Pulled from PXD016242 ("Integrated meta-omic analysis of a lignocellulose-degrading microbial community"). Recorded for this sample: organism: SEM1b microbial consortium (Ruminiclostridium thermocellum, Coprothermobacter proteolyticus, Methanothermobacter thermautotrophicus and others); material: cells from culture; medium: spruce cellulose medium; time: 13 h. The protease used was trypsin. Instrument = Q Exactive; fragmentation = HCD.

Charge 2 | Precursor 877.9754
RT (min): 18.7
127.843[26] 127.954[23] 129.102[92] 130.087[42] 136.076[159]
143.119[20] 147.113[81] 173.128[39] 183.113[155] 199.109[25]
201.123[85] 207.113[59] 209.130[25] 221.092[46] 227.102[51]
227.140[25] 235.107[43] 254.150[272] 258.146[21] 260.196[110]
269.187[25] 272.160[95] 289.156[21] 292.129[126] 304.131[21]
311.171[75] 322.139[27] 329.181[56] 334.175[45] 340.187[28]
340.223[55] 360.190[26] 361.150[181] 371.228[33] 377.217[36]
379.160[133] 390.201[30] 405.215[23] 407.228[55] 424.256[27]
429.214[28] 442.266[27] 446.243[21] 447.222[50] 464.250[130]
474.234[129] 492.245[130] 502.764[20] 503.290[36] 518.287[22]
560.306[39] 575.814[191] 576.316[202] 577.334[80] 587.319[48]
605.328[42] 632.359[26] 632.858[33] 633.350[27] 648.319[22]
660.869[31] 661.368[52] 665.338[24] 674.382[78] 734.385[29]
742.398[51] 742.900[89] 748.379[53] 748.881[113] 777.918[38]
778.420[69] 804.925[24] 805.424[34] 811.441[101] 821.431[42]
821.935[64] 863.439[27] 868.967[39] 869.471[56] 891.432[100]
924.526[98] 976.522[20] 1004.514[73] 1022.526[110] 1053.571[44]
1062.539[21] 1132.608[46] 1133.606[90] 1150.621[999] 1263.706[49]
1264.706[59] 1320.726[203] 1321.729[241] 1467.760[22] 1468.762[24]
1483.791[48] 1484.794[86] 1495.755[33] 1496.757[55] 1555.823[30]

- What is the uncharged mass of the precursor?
  Using (m/z − 1.00728) × 2, the mass is 1753.936 Da.

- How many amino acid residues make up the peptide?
  15 residues in total.

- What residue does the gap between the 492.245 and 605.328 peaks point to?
  Between the peaks lies a gap of 113.083, matching leucine or isoleucine (L/I), for which the residue mass is 113.084.

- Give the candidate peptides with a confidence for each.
    LSAYGLPELHREEIK (confidence 99%)

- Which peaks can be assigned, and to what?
  y1 at 147.113, y2 at 260.196, y4 at 518.287, y5 at 674.382, y6 at 811.441, y7 at 924.526, y8 at 1053.571, y9 at 1150.621, y9^2 at 575.814, y10 at 1263.706, y10^2 at 632.359, y11 at 1320.726, y11^2 at 660.869, y12 at 1483.791, y12^2 at 742.398, y13^2 at 777.918, y14^2 at 821.431, b2 at 201.123, b3 at 272.160, b5 at 492.245, b6 at 605.328, b13 at 1495.755, b13^2 at 748.379, b14^2 at 804.925, y1-H2O at 129.102, y1-NH3 at 130.087, y3-H2O at 371.228, y9-H2O at 1132.608, b2-H2O at 183.113, b3-H2O at 254.150, b5-H2O at 474.234, b6-H2O at 587.319, a2 at 173.128, a5 at 464.250, a6 at 577.334, a13 at 1467.760, precursor-H2O^2 at 868.967, PE-CO internal at 199.109, AY-CO internal at 207.113, YG internal at 221.092, PE internal at 227.102, AY internal at 235.107, AYG internal at 292.129, SAY-H2O internal at 304.131, SAY internal at 322.139, YGL internal at 334.175, LPE internal at 340.187, SAYG internal at 379.160, AYGL internal at 405.215, PELHR internal at 633.350, immonium Y at 136.076, y9^2 M+1 at 576.316, y10^2 M+1 at 632.858, y12^2 M+1 at 742.900, y13^2 M+1 at 778.420, b14^2 M+1 at 805.424, y14^2 M+1 at 821.935, precursor-H2O^2 M+1 at 869.471, y10 M+1 at 1264.706, y11 M+1 at 1321.729, a13 M+1 at 1468.762, y12 M+1 at 1484.794, b13 M+1 at 1496.757

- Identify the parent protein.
  N-acetyl-gamma-glutamyl-phosphate reductase (argC, A3DGK5, Acetivibrio thermocellus), residues 126 to 140.

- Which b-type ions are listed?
  b2, b3, b5, b6, b13 and b14.